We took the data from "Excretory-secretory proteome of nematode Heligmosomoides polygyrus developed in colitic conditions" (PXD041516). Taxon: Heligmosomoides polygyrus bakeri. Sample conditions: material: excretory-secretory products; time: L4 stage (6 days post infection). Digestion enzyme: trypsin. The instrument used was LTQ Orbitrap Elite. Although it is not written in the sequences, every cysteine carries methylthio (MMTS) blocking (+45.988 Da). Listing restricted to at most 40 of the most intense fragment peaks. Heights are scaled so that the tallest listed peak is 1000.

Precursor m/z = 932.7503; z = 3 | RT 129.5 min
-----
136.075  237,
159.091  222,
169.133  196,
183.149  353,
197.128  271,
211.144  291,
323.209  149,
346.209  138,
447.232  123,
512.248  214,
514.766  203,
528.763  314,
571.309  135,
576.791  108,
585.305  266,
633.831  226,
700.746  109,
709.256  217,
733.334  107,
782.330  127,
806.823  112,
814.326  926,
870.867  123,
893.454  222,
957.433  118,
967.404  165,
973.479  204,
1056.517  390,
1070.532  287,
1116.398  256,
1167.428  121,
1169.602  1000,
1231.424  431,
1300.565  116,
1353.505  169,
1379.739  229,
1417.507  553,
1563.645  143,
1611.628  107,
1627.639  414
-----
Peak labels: y3 346.209, y6 733.334, y8 967.404, y9 1116.398, y10 1231.424, y11 1417.507, y11²⁺ 709.256, y13 1627.639, y13²⁺ 814.326, y14²⁺ 870.867, y21²⁺ 1300.565, b2 197.128, b8 893.454, b8²⁺ 447.232, b9 1056.517, b9²⁺ 528.763, b10 1169.602, b10²⁺ 585.305, b11²⁺ 633.831, b12 1379.739, y10-CH4SO 1167.428, y11-CH4SO 1353.505, y11-NH3²⁺ 700.746, y13-CH4SO 1563.645, y13-CH4SO²⁺ 782.330, b10-NH3²⁺ 576.791, a2 169.133, internal-LP-CO 183.149, internal-LP 211.144, internal-PPK 323.209, internal-PIWD 512.248, imm Y 136.075, imm W 159.091
Shortlist:
1. VPPKPENMYLPIWDCSM[Oxidation]EEEAQK	99%
Error: -0.9 ppm
Explained intensity: 88%
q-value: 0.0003
Source protein: Venom allergen/ancylostoma secreted protein-like 9 (G4XWX8)
Residues: 67-89
Protein's organism: Heligmosomoides polygyrus
Precursor neutral mass: 2795.229 Da
Order taken from the database: V1-P2, P3-M8, S16-M17, A21-K23